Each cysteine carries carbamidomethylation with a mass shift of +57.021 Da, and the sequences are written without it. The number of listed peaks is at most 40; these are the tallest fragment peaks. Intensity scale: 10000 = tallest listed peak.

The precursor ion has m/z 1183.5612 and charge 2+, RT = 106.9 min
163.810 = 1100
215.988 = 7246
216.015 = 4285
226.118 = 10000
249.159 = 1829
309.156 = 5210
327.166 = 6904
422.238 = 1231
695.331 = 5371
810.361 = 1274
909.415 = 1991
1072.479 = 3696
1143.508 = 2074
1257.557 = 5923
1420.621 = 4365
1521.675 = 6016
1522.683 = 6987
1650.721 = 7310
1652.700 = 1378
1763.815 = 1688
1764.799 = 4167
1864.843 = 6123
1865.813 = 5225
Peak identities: {"695.331": "y5", "810.361": "y6", "909.415": "y7", "1072.479": "y8", "1143.508": "y9", "1257.557": "y10", "1420.621": "y11", "1521.675": "y12", "1650.721": "y13", "1763.815": "y14", "1864.843": "y15", "249.159": "a2", "226.118": "int. PQ", "309.156": "int. PQT-H2O", "327.166": "int. PQT", "1522.683": "y12 iso1"}
Peptide: IYPQTLETYNAYVDYLRED, 99%
Chemical formula: C108H156N24O36 | Precursor mass error: -1.5 ppm | Matched intensity: 76% | Source protein: bis(5'-nucleosyl)-tetraphosphatase (symmetrical) (yqeK, A0AAX1K272) | Taxon: Streptococcus mutans

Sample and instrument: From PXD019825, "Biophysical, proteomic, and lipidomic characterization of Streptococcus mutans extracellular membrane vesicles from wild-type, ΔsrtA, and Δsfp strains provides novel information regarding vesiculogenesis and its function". Sample from Streptococcus mutans serotype C. Sample details: material: cytoplasmic membrane; medium: Terleckyj defined medium; genotype: sfp deletion. Protease for the digest: trypsin. Acquisition instrument: Q Exactive HF.